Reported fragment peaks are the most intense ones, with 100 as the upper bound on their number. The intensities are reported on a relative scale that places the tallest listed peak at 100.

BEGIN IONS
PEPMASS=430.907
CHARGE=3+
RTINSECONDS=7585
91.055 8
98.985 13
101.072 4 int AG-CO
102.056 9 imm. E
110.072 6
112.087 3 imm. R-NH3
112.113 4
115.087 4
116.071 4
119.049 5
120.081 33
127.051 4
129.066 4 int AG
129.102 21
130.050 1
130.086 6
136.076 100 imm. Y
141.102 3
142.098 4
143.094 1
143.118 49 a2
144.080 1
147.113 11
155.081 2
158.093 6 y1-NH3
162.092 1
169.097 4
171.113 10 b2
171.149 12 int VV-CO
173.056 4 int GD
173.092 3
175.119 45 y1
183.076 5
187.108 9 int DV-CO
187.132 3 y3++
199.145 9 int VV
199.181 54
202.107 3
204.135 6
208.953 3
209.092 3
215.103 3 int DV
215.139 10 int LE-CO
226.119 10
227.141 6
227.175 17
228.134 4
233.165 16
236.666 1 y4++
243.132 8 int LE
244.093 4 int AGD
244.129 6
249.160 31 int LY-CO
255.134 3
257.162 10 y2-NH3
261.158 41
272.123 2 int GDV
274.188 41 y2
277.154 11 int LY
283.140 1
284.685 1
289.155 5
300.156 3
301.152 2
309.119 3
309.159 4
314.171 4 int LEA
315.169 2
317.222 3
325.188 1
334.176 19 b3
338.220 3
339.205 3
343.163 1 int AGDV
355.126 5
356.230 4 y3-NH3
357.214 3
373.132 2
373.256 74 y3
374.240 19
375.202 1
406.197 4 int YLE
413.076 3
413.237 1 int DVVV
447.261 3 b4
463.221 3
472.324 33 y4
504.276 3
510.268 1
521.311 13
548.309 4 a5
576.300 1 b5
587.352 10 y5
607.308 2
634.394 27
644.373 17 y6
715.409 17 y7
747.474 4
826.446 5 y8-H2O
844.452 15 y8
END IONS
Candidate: GLYLEAGDVVVR (firm, 99%)
Modifications: none; Theoretical neutral mass: 1289.6980 Da; Bonds covered: 10 of 11; Source protein: Mucin-2 (MUC2, Q02817); Species: Homo sapiens; Precursor neutral mass: 1289.699 Da; Order not fixed by the main ion series: G1-L2

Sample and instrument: Sample organism: Homo sapiens. Sample details: material: colon mucosa biopsy (sigmoid); clinical group: healthy control; method: nanoLC C18, Q Exactive Plus, positive DDA, label-free. Digest: trypsin. Ions fragmented via HCD.